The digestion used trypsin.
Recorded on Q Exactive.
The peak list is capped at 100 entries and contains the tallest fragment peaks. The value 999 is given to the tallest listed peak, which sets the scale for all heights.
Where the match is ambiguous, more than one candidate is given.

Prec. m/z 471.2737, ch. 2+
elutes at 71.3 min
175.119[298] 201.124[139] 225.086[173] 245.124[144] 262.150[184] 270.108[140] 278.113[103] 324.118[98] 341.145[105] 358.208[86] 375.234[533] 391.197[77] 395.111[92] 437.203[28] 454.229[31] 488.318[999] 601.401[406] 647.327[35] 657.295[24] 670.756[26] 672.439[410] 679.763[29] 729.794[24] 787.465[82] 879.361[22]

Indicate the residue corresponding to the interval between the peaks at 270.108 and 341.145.
Subtraction gives 71.037, which matches the residue mass of alanine (A) (71.037).

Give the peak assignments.
y1 at 175.119, y2 at 262.150, y3 at 375.234, y4 at 488.318, y5 at 601.401, y6 at 672.439, y7 at 787.465, b2 at 270.108, b3 at 341.145, b4 at 454.229, y2-NH3 at 245.124, y3-NH3 at 358.208, b3-NH3 at 324.118, b4-NH3 at 437.203, internal-LS at 201.124

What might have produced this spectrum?
[Delta:H(2)C(2)]-QDALLLSR
Probability correct: 0.90
Competing matches: nothing close